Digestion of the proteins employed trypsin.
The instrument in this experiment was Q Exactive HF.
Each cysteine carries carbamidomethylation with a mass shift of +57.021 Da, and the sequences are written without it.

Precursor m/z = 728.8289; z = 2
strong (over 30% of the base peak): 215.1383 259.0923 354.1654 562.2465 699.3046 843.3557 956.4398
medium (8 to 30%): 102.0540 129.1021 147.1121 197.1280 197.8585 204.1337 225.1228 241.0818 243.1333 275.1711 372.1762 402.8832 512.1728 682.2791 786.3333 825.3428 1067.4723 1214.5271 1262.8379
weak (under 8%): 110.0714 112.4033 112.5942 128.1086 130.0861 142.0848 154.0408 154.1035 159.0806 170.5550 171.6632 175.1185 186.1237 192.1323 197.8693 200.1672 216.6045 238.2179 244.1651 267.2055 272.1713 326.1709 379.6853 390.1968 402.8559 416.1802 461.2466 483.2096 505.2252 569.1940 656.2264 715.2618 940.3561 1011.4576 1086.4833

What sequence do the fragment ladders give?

The 2+ precursor at m/z 728.8289 corresponds to a neutral mass of 1455.643 Da.

y ladder, read from the C-terminal end, beginning with water plus a proton (19.018):
y1 147.1121: +128.0943 = K
y2 204.1337: +57.0216 = G
y3 275.1711: +71.0374 = A
y4 390.1968: +115.0257 = D
y5 505.2252: +115.0284 = D
y6 562.2465: +57.0213 = G
y7 699.3046: +137.0581 = H
y8 786.3333: +87.0287 = S
y9 843.3557: +57.0224 = G
y10 956.4398: +113.0841 = L/I
y12 1214.5271: +258.0873 = perhaps E + E
Final y -> MH+: 242.12 = a gap consistent with E + L/I, or K + N

b series, N-terminal end first, starting from the mass of a proton (1.007):
b2 243.1333: +242.1260 = a gap consistent with E + L/I, or K + N
b3 372.1762: +129.0429 = E
b(n) 1067.4723: +695.2961 = a stretch that the mass alone does not identify

The complement of y 956.4398 lies 129.04 from b 372.1762: E

What the steps support is [242.1260]EELGSHGDDAGK; they leave the rest open. Read L as L or I.

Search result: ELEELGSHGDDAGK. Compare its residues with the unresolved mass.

242.1260 = EL (calculated 242.127)
Calculated mass 1455.648 Da; observed 1455.643 Da.

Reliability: secure
Ions assigned: y1+ +K 147.1121, y2+ +G 204.1337, y3+ +A 275.1711, y4+ +D 390.1968, y5+ +D 505.2252, y6+ +G 562.2465, y7+ +H 699.3046, y8+ +S 786.3333, y9+ +G 843.3557, y10+ +L 956.4398, y12+ +EE 1214.5271, b2+ +EL 243.1333, b3+ +E 372.1762, b10+ 1067.4723, y1-H2O+ 129.1021, y1-NH3+ 130.0861, y2-H2O+ 186.1237, y7-NH3+ 682.2791, y9-H2O+ 825.3428, b2-H2O+ 225.1228, b3-H2O+ 354.1654, b4-H2O+ 483.2096, a1+ 102.0540, a2+ 215.1383, internal-EE-H2O 241.0818, internal-EE 259.0923, immonium H 110.0714